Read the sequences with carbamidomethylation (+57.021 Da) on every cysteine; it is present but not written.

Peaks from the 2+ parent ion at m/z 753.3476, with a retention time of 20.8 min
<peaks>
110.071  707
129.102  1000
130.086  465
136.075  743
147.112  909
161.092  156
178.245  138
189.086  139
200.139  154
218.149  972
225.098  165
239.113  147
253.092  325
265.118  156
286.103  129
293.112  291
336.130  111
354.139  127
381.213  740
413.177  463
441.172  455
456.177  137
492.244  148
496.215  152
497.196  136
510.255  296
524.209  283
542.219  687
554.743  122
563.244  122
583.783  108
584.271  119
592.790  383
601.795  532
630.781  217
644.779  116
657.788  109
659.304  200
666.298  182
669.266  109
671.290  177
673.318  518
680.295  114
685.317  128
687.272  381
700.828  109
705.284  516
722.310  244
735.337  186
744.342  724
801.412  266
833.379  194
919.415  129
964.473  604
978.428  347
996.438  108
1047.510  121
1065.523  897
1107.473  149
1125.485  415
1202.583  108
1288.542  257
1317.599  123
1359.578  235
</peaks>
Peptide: STDHTYKYEYAK
Probability correct: 0.99
Chemical formula: C68H96N16O23 | Monoisotopic mass: 1504.6834 Da | Mass error: -1.8 ppm | Share of listed intensity explained: 90% | Order not shown by the fragments: S1-T2
Peak annotations: 129.102 (y1-H2O), 218.149 (y2), 147.112 (y1), 1065.523 (y8), 136.075 (immonium Y), 381.213 (y3), 744.342 (parent-H2O^2+), 110.071 (immonium H), 542.219 (b5), 964.473 (y7), 601.795 (y9^2+), 673.318 (y5), 705.284 (b6), 130.086 (y1-NH3), 413.177 (a4), 441.172 (b4), 1125.485 (b9), 592.790 (y9-H2O^2+), 687.272 (b6-H2O), 978.428 (b8-H2O), 253.092 (int. DH), 510.255 (y4), 293.112 (int. YE), 524.209 (b5-H2O), 801.412 (y6), 1288.542 (b10), 1359.578 (b11), 659.304 (y10^2+), 833.379 (b7), 671.290 (b11-H2O^2+), 225.098 (int. DH-CO), 161.092 (a2), 265.118 (int. TY), 200.139 (y2-H2O), 1107.473 (b9-H2O), 492.244 (y4-H2O), 239.113 (int. HT), 189.086 (b2), 456.177 (int. YEY), 286.103 (b3-H2O), 354.139 (int. TDH), 1317.599 (y10), 563.244 (b9^2+), 1047.510 (y8-H2O), 584.271 (int. YKYE), 644.779 (b10^2+), 680.295 (b11^2+), 336.130 (int. TDH-H2O), 700.828 (y11-H2O^2+), 996.438 (b8), 1202.583 (y9)

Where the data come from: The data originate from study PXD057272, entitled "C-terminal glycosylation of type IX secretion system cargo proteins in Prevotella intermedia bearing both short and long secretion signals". Taxonomy: Prevotella intermedia ATCC 25611 = DSM 20706. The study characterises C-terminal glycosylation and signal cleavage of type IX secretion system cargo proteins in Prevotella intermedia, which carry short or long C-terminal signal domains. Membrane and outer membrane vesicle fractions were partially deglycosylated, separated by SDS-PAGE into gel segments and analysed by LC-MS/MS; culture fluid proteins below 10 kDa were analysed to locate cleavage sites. Experimental condition: strain: ATCC 25611; medium: brain-heart infusion and tryptic soy broth with hemin, vitamin K and cysteine; time: 24 h growth. Digestion enzyme: trypsin. The peptides were measured on Orbitrap Fusion Lumos.